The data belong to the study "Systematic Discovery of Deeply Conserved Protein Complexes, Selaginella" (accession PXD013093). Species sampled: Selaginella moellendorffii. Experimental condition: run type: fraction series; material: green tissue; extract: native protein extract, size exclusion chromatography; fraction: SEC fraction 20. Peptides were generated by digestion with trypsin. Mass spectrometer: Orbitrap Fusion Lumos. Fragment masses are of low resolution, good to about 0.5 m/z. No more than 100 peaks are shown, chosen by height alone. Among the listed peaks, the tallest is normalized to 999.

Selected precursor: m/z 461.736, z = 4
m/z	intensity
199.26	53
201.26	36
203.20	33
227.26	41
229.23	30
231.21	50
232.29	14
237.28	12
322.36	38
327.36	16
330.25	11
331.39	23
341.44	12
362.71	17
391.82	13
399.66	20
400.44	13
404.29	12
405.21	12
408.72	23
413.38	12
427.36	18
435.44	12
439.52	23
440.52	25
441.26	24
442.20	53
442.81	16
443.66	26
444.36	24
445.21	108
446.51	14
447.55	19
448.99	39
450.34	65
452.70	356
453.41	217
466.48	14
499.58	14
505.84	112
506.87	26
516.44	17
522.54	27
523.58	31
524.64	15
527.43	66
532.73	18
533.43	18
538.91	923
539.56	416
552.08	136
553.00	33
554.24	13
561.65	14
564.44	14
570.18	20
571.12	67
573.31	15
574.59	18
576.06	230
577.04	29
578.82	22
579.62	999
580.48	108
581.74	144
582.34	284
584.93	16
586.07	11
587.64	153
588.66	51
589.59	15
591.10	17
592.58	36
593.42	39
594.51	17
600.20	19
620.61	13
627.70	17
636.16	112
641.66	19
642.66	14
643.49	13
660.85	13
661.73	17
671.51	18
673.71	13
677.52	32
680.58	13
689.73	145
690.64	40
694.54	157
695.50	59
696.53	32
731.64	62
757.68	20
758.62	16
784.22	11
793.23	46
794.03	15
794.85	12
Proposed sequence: TEVHGFAGDDQLKDALK
Conf.: 95%
Lower-ranked matches: none in contention
Elemental formula: C80H126N22O28 | Calculated mass: 1842.9112 Da | Intensity explained: 42% | Neutral mass: 1842.915 Da | Order not shown by the fragments: G5-F6, G8-Q11, K13-K17
Peak annotations:
- y10 2+, 552.08
- y11 2+, 587.64
- y13 2+, 689.73
- y14 3+, 505.84
- y15 3+, 538.91
- y16 3+, 581.74
- b2, 231.21
- b11 2+, 579.62
- b12 2+, 636.16
- a2, 203.20